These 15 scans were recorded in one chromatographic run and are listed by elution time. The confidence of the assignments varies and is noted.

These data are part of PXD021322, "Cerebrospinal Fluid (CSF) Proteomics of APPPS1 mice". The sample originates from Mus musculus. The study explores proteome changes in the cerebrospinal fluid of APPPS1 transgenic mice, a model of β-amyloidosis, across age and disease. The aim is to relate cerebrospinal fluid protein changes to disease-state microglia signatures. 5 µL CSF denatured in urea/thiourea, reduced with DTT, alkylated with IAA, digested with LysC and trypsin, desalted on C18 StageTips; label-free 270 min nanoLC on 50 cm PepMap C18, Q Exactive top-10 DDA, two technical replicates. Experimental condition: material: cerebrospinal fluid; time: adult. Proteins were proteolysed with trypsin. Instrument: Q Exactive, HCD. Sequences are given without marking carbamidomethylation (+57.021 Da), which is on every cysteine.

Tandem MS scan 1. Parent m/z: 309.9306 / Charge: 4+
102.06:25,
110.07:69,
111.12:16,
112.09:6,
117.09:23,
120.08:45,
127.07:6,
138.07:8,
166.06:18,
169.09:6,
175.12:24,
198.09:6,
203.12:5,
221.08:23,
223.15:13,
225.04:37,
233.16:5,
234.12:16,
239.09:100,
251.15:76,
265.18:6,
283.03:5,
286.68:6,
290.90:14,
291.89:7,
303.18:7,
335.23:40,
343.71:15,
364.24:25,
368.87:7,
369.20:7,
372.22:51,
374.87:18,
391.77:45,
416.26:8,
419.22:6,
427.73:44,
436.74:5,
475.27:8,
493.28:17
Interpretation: LHLEGNRLQR at M+1, probability 99%
PTMs: none; Calculated monoisotopic mass: 1234.6895 Da; Share of listed intensity explained: 48%; Protein: Leucine-rich HEV glycoprotein (Lrg1, Q91XL1); Precursor neutral mass: 1235.693 Da (M+1 peak)
Fragment ions: y1 (175.12); y2 (303.18); y3 (416.26); y4++ (286.68); y5++ (343.71); y6++ (372.22); y7++ (436.74); y9+++ (374.87); b2 (251.15); b3 (364.24); b4 (493.28); y7-H2O++ (427.73); b4-H2O (475.27); a2 (223.15); immonium E (102.06); immonium H (110.07); immonium R-NH3 (112.09)

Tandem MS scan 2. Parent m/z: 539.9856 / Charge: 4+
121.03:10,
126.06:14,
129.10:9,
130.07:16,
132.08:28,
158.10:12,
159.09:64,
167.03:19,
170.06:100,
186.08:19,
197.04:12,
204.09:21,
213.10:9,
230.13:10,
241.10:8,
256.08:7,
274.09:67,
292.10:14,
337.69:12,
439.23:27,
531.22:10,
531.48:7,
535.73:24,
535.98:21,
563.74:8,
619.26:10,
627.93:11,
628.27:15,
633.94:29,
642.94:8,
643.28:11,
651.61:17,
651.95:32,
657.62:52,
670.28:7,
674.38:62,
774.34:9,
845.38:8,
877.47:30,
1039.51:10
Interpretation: WASSREDAGAPVEDSQGQTK with a calcium ion in place of two protons (+37.947 Da); the site is not settled, probability 40%
Precursor neutral mass: 2155.913 Da
Fragment ions: y10++ (563.74); y18+++ (633.94); y19+++ (657.62); y1-H2O (129.10); y12-NH3++ (619.26); a2 (230.13); precursor-NH3++++ (535.73); immonium W (159.09); precursor-NH3++++ isotope (535.98)

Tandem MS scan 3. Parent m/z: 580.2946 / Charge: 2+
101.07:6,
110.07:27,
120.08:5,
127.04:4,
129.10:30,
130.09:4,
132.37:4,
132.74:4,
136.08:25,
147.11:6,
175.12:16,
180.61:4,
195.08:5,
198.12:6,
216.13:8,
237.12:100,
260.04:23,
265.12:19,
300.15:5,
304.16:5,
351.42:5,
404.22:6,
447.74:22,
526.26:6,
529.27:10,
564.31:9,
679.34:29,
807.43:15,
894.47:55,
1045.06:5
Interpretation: TYSKDLFER at M+1, probability 99%
PTMs: none; Calculated monoisotopic mass: 1157.5717 Da; Share of listed intensity explained: 70%; Protein: Receptor-type tyrosine-protein phosphatase N2 (Ptprn2, P80560); Precursor neutral mass: 1158.575 Da (M+1 peak)
Fragment ions: y1 (175.12); y2 (304.16); y4 (564.31); y5 (679.34); y6 (807.43); y6++ (404.22); y7 (894.47); y7++ (447.74); y8++ (529.27); b2 (265.12); a2 (237.12); int. SK-H2O (198.12); int. SK (216.13); immonium F (120.08); immonium Y (136.08)

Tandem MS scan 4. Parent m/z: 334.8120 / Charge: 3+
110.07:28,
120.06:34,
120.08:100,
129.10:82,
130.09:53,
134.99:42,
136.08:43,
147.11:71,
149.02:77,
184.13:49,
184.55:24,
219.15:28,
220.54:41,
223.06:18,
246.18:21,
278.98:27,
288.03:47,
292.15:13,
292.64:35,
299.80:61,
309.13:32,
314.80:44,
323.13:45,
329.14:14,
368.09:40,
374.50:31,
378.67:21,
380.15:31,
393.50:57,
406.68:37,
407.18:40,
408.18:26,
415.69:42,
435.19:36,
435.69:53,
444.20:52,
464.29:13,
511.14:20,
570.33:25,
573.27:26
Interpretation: DGGGDVAFVK plus a calcium ion in place of two protons (+37.947 Da), site not determined, probability 90%
Precursor neutral mass: 1001.414 Da
Fragment ions: y1 (147.11); y2 (246.18); y4 (464.29); y8++ (415.69); y9++ (444.20); y1-H2O (129.10); y1-NH3 (130.09); y7-NH3++ (378.67); y8-H2O++ (406.68); y8-NH3++ (407.18); y9-H2O++ (435.19); y9-NH3++ (435.69); precursor-NH3+++ (329.14); immonium F (120.08)

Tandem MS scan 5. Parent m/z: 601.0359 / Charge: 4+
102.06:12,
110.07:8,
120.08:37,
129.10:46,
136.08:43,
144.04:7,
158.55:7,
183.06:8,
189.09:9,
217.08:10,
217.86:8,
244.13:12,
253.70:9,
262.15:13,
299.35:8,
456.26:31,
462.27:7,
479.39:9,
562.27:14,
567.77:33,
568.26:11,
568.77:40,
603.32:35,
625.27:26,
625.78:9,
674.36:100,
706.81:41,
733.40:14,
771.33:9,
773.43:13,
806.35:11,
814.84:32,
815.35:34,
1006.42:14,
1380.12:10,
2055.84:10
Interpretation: RALDFAVSEYN(deam)KGSNDAYHSR, probability 95%
PTMs: deamidation on N11; Calculated monoisotopic mass: 2400.1095 Da; Mass error: +2.1 ppm; Share of listed intensity explained: 74%; Protein: Cystatin-C (Cst3, P21460); Precursor neutral mass: 2400.114 Da
Fragment ions: y2 (262.15); y4 (562.27); y9 (1006.42); y10++ (567.77); y11++ (625.27); y12++ (706.81); y13++ (771.33); y14++ (814.84); b4 (456.26); b5 (603.32); b6 (674.36); b7 (773.43); y14-NH3++ (806.35); b11-NH3++ (625.78); int. SE-CO (189.09); int. SE (217.08); int. N(deam)K (244.13); immonium E (102.06); immonium H (110.07); immonium F (120.08); immonium Y (136.08); y14++ isotope (815.35)

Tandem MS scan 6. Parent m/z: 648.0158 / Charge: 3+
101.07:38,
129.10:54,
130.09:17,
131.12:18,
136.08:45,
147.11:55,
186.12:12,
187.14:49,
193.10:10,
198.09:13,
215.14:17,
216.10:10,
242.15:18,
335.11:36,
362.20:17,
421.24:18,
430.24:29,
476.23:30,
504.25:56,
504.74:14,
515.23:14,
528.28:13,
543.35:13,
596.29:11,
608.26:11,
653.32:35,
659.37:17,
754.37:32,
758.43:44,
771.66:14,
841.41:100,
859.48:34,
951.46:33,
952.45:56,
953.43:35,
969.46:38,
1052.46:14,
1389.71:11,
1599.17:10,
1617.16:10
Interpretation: SQKTTLVTIQSTGSFSQK at M+1, probability 99%
PTMs: none; Calculated monoisotopic mass: 1940.0215 Da; Share of listed intensity explained: 61%; Protein: Murinoglobulin-1 (Mug1, P28665); Precursor neutral mass: 1941.026 Da (M+1 peak)
Fragment ions: y1 (147.11); y3 (362.20); y6 (653.32); y7 (754.37); y8 (841.41); y9 (969.46); b2 (216.10); b6 (659.37); b7 (758.43); b8++ (430.24); y1-H2O (129.10); y1-NH3 (130.09); y9-H2O (951.46); y9-H2O++ (476.23); b2-H2O (198.09); b5-H2O (528.28); b8-H2O++ (421.24); int. TL-CO (187.14); int. TL (215.14); int. IQ (242.15); immonium Q (101.07)

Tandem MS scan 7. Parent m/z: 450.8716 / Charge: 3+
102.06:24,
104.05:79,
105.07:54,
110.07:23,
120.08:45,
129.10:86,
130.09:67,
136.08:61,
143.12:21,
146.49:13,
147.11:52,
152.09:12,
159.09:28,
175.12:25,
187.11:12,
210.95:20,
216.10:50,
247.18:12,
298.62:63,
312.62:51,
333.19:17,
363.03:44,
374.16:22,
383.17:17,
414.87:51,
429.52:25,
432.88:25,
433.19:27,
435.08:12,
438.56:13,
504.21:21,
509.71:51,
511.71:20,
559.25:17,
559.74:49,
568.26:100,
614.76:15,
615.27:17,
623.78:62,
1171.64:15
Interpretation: SQLQEAPPEWK with a calcium ion in place of two protons (+37.947 Da) (unlocalised), probability 90%
Protein: Fibrinogen alpha chain (Fga, E9PV24); Precursor neutral mass: 1349.593 Da
Fragment ions: y1 (147.11); y2 (333.19); y6++ (383.17); y8++ (511.71); y9++ (568.26); b2 (216.10); y1-H2O (129.10); y1-NH3 (130.09); y6-H2O++ (374.16); y9-H2O++ (559.25); y9-NH3++ (559.74); y10-NH3++ (623.78); immonium E (102.06); immonium W (159.09)

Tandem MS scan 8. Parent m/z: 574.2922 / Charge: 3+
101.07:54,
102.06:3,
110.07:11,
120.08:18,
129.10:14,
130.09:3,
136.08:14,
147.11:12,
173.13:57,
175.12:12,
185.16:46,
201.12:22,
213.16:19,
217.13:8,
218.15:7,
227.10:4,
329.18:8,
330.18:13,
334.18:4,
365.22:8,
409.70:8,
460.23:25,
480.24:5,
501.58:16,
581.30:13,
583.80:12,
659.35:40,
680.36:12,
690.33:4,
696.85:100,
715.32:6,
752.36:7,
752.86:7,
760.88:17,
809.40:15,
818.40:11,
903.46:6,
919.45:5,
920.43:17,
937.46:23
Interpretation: SLQPEIQPFPQTASR with a sodium ion in place of a proton (+21.982 Da); the site is not settled, probability 40%
Precursor neutral mass: 1719.855 Da
Fragment ions: y1 (175.12); y6 (659.35); y6++ (330.18); y8 (903.46); y12++ (696.85); y13++ (760.88); b2 (201.12); b3 (329.18); b7 (818.40); y13-NH3++ (752.36); a2 (173.13); immonium Q (101.07); immonium F (120.08); y13-NH3++ isotope (752.86)

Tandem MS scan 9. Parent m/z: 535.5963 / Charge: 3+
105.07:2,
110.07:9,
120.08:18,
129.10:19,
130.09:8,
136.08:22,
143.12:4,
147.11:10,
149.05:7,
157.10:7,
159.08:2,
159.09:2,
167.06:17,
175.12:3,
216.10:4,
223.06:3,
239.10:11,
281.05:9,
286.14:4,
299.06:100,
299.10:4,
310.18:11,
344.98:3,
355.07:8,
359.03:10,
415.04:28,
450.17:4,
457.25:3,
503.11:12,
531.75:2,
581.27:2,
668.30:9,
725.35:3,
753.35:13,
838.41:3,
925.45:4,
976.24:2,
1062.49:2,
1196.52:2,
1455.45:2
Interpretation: VGIDASHSSFFFYK, probability 99%
PTMs: none; Calculated monoisotopic mass: 1603.7671 Da; Mass error: -0.0 ppm; Share of listed intensity explained: 37%; Protein: Cathepsin S (Ctss, O70370); Precursor neutral mass: 1603.767 Da
Fragment ions: y1 (147.11); y2 (310.18); y3 (457.25); y6 (838.41); y7 (925.45); y8 (1062.49); y8++ (531.75); y11++ (668.30); y13++ (753.35); b2 (157.10); y1-NH3 (130.09); a2 (129.10); int. GID (286.14); immonium H (110.07); immonium F (120.08); immonium Y (136.08)

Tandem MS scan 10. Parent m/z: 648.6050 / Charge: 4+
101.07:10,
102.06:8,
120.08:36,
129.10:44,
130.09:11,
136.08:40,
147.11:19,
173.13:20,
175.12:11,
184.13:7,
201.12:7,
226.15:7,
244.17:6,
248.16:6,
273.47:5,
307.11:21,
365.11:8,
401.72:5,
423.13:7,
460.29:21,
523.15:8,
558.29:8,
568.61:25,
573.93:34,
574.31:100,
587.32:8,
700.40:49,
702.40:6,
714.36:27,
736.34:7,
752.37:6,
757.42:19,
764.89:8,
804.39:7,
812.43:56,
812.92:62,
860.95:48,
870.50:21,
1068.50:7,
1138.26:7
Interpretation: GLPKVDFLPPVGVENREPADATIR at M+1, probability 90%
PTMs: none; Calculated monoisotopic mass: 2589.3915 Da; Share of listed intensity explained: 59%; Precursor neutral mass: 2590.391 Da (M+1 peak)
Fragment ions: y1 (175.12); y4 (460.29); y13++ (714.36); y15++ (812.43); y16++ (860.95); y16+++ (574.31); b7 (757.42); b8 (870.50); y5-NH3 (558.29); int. PK (226.15); int. PKVDF (587.32); int. PKVDFL (700.40); immonium E (102.06); immonium F (120.08); y15++ isotope (812.92)

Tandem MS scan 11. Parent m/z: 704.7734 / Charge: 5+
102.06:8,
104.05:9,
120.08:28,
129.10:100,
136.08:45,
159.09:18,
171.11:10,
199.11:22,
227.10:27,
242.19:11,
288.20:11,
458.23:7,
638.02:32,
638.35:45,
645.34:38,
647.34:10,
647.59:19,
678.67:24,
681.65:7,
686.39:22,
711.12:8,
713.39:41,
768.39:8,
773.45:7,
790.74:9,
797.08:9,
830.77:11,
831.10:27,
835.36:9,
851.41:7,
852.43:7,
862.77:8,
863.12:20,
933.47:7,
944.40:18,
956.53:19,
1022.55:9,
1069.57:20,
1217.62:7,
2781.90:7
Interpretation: LKWMTNTGPTSYPEPSKLDPTSVTLKPMEIR at M+2, probability 60%; alternatively LKWM(ox)TNTGPTSFPEPSKLDPTSVTLKPMEIR at M+2, probability 25%
The fragments do not clearly separate these candidates.
Precursor neutral mass: 3518.831 Da (M+2 peak)
Fragment ions, taking the likeliest candidate: y2 (288.20); y5 (645.34); y12++ (686.39); y17++ (956.53); y17+++ (638.02); y19++ (1069.57); y19+++ (713.39); y23+++ (862.77); b2 (242.19); b11 (1217.62); b8-NH3++ (458.23); int. PSKLDP (638.35); immonium E (102.06); immonium M (104.05); immonium Y (136.08); immonium W (159.09)

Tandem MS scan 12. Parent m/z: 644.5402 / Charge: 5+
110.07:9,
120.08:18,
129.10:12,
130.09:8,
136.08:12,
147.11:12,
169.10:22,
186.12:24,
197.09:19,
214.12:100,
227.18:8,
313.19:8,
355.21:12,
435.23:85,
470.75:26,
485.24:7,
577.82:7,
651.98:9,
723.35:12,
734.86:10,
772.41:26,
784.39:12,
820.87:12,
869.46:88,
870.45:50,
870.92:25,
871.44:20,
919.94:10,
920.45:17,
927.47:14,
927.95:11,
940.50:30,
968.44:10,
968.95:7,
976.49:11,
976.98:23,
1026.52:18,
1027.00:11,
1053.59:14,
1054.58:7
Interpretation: VNVGDPTSQHGKEFLVEDVIIAPGFNVHAK at M+1, probability 90%
PTMs: none; Calculated monoisotopic mass: 3216.6568 Da; Share of listed intensity explained: 67%; Precursor neutral mass: 3217.665 Da (M+1 peak)
Fragment ions: y1 (147.11); y3 (355.21); y7 (772.41); y8 (869.46); y8++ (435.23); y9 (940.50); y9++ (470.75); y10 (1053.59); b2 (214.12); b3 (313.19); b5 (485.24); b18++ (976.98); y1-H2O (129.10); y1-NH3 (130.09); y19-H2O++ (1054.58); b2-NH3 (197.09); a2 (186.12); int. AP (169.10); int. II (227.18); immonium H (110.07); immonium F (120.08)

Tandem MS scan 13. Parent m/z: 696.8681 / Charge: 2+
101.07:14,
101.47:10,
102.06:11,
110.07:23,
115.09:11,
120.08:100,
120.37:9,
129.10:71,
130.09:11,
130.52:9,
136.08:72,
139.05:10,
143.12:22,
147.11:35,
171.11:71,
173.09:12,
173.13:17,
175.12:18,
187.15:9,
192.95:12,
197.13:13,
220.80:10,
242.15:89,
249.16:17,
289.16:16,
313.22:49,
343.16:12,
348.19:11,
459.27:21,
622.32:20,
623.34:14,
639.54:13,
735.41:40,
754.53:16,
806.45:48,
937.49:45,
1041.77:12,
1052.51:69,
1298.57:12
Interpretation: LGAVDMALYAVGGR, probability 99%
PTMs: none; Calculated monoisotopic mass: 1391.7231 Da; Mass error: -1.1 ppm; Share of listed intensity explained: 51%; Precursor neutral mass: 1391.722 Da
Fragment ions: y1 (175.12); y3 (289.16); y5 (459.27); y6 (622.32); y7 (735.41); y8 (806.45); y9 (937.49); y10 (1052.51); b2 (171.11); b3 (242.15); a2 (143.12); int. GAVD (343.16); int. ALY (348.19); immonium Y (136.08)

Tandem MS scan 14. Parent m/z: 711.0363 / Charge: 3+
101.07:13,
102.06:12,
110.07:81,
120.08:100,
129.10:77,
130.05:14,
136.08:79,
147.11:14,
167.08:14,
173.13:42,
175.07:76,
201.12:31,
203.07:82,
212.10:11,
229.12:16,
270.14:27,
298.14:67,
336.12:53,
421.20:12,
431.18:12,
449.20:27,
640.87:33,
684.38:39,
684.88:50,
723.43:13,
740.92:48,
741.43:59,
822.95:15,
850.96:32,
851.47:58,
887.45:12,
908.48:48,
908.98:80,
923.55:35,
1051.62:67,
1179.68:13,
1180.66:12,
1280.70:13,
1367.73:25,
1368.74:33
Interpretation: DSLDGYISTQGASLFSLTKK, probability 99%
PTMs: none; Calculated monoisotopic mass: 2130.0845 Da; Mass error: +1.2 ppm; Share of listed intensity explained: 87%; Protein: Plasminogen (Plg, P20918); Precursor neutral mass: 2130.087 Da
Fragment ions: y1 (147.11); y6 (723.43); y8 (923.55); y10 (1051.62); y11 (1179.68); y12 (1280.70); y12++ (640.87); y13 (1367.73); y13++ (684.38); y14++ (740.92); y16++ (850.96); y17++ (908.48); b2 (203.07); b4 (431.18); y1-H2O (129.10); b3-H2O (298.14); a2 (175.07); int. SL-CO (173.13); int. SL (201.12); int. LD (229.12); int. DGY (336.12); int. GYIS (421.20); int. LDGY (449.20); immonium Q (101.07); immonium F (120.08); immonium Y (136.08); y13++ isotope (684.88); y14++ isotope (741.43); y16++ isotope (851.47); y17++ isotope (908.98); y13 isotope (1368.74)

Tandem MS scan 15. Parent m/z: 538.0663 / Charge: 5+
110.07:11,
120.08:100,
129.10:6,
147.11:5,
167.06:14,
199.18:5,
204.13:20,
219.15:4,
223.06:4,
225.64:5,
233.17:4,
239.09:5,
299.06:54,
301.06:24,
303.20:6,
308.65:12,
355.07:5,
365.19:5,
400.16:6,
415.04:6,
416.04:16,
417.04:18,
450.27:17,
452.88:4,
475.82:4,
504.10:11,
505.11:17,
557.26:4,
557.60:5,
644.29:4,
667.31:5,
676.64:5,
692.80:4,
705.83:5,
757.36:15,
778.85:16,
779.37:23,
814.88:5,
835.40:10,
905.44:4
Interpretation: FDHPFLFIIFEEHTQSPIFVGK + a calcium ion in place of two protons (+37.947 Da) (site open), probability 20%; alternatively FDHPFLFIIFEEHTQSPLFVGK with a calcium ion in place of two protons (+37.947 Da) (unlocalised), probability 20%
These differ only by I and L, which have the same mass.
Precursor neutral mass: 2685.295 Da
Fragment ions, taking the likeliest candidate: y1 (147.11); y2 (204.13); y3 (303.20); y4 (450.27); y4++ (225.64); y13++ (778.85); y14++ (835.40); y14+++ (557.26); b3 (400.16); b5 (644.29); b6 (757.36); y1-H2O (129.10); immonium H (110.07); immonium F (120.08)